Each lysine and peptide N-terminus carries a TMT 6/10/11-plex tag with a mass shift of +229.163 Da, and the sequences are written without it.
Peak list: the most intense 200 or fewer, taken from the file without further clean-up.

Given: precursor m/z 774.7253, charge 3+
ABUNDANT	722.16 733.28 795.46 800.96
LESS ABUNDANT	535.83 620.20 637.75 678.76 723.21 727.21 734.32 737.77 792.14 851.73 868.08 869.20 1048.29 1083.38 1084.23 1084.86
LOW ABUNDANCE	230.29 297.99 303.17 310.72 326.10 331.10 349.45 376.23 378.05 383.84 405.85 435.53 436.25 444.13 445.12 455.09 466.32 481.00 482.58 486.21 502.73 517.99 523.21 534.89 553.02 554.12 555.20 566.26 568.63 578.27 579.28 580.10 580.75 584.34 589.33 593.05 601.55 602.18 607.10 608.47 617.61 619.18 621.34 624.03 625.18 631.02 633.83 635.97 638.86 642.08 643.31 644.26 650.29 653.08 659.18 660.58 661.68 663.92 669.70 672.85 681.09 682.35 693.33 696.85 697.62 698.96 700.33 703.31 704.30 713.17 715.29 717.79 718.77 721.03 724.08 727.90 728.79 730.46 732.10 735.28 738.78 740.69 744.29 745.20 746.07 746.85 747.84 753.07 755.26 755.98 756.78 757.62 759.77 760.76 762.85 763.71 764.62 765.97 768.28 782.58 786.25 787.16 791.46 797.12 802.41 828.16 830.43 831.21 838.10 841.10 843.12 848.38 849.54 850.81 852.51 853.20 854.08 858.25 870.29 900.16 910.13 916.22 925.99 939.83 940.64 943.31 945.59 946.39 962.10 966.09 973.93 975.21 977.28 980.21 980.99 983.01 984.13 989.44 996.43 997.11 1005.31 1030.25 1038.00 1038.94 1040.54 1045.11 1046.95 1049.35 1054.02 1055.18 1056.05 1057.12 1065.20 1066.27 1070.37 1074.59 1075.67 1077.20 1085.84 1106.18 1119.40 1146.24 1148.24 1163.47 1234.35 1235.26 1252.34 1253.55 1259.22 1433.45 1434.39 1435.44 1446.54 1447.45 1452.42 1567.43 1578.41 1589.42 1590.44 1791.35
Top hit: TLYDFPGNDAEDLPFK with a sodium ion in place of a proton (+21.982 Da) (unlocalised) (prob. 90%)
From protein: Crk-like protein (CRKL, P46109); Location: 130-145; Observed mass: 2321.154 Da
Explained peaks: 331.10 -> b1 | 376.23 -> y1 | 444.13 -> b2 | 523.21 -> y2 | 535.83 -> y7++ | 593.05 -> y8++ | 602.18 -> y3-H2O | 607.10 -> b3 | 620.20 -> y3 | 621.34 -> y3 iso1 | 678.76 -> y10++ | 722.16 -> b4 | 723.21 -> b4 iso1 | 727.21 -> y11++ or b11++ | 733.28 -> y4 | 734.32 -> y4 iso1 | 792.14 -> y12-H2O++ or y12-NH3++ | 795.46 -> b12++ | 800.96 -> y12++ | 851.73 -> b13++ | 858.25 -> y13++ | 869.20 -> b5 | 939.83 -> y14++ | 973.93 -> b15++ | 996.43 -> y15++ | 1252.34 -> b9

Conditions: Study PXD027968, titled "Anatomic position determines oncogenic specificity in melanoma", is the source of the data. The specimen is from Homo sapiens. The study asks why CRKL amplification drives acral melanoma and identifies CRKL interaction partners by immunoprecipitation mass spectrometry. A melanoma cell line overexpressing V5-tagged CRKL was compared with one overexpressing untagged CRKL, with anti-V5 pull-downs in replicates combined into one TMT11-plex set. Proteolysis: trypsin. Acquisition details: instrument Orbitrap Fusion Lumos, fragmentation CID. Fragment masses are of low resolution, good to about 0.5 m/z.